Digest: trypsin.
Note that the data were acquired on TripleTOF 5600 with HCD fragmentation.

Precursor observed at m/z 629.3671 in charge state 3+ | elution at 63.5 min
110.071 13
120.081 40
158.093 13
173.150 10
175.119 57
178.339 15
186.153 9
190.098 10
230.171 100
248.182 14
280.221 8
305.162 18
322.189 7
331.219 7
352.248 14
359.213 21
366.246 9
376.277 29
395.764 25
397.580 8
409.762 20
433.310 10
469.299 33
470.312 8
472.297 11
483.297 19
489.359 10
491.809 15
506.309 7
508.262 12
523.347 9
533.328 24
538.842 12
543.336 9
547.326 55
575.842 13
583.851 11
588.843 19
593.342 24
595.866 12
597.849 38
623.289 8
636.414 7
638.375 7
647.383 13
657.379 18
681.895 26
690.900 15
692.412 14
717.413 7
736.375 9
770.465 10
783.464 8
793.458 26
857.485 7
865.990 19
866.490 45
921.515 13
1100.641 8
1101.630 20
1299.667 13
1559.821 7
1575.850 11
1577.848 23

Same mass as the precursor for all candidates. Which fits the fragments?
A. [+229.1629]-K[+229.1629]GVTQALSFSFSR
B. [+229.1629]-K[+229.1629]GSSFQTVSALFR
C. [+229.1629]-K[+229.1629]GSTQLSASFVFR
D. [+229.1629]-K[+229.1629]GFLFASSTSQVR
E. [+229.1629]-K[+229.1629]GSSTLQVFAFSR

Candidate B, [+229.1629]-K[+229.1629]GSSFQTVSALFR.

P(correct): 0.99
Assignments:
m/z 230.171: tag ion
m/z 175.119: y1
m/z 547.326: b6 2+
m/z 120.081: F immonium
m/z 597.849: b7 2+
m/z 681.895: b9-H2O 2+
m/z 793.458: y7
m/z 593.342: y5
m/z 409.762: b4 2+
m/z 588.843: b7-H2O 2+
m/z 483.297: b5 2+
m/z 305.162: y2-NH3
m/z 690.900: b9 2+
m/z 692.412: y6
m/z 158.093: y1-NH3
m/z 647.383: b8 2+
m/z 921.515: y8
m/z 1299.667: y12
m/z 366.246: b3 2+
m/z 322.189: y2
m/z 638.375: b8-H2O 2+
m/z 506.309: y4
m/z 717.413: b10-H2O 2+